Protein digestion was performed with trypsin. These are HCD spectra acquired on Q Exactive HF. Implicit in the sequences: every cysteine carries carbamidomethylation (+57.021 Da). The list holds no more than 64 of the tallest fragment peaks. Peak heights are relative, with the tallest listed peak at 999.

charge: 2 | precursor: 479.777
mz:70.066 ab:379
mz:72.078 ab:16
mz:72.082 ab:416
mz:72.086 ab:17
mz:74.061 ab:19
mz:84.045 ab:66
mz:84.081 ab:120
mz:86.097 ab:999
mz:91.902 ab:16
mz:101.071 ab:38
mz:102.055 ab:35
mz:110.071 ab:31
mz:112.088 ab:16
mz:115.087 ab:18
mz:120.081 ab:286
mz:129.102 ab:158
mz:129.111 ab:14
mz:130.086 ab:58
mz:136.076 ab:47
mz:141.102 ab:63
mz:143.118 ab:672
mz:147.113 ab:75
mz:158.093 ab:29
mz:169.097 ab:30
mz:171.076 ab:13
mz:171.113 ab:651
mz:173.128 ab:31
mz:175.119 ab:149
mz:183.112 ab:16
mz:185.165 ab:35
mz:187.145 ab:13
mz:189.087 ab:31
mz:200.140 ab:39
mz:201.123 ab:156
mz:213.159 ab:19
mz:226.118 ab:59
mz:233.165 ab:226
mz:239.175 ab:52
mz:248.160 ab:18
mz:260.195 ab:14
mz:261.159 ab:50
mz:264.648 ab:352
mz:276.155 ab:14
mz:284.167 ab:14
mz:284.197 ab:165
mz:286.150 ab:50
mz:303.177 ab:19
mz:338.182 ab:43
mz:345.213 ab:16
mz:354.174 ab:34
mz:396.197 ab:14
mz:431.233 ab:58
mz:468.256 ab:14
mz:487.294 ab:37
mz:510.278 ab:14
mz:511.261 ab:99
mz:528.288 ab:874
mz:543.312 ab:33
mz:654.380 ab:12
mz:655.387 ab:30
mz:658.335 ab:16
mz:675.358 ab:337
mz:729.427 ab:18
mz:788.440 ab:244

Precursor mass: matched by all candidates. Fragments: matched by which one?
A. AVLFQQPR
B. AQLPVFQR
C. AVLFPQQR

AVLFPQQR (C). A count of matched b and y ions gives 8 for A, 2 for B and 10 for C.

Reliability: 0.99
Fragment assignments:
ion	m/z
Imm-P	70.066
Imm-V	72.082
Imm-Q-NH3	84.045
Imm-L/I	86.097
Imm-Q	101.071
Imm-R-NH3	112.088
Imm-F	120.081
a2	143.118
y1-NH3	158.093
b2	171.113
y1	175.119
int. VL-CO	185.165
int. VL	213.159
int. PQ	226.118
int. LF-CO	233.165
int. LF	261.159
y4(2+)	264.648
b3	284.197
y2-NH3	286.150
y2	303.177
y5(2+)	338.182
int. PQQ	354.174
y3	431.233
y4-H2O	510.278
y4-NH3	511.261
y4	528.288
y5-NH3	658.335
y5	675.358
y6	788.440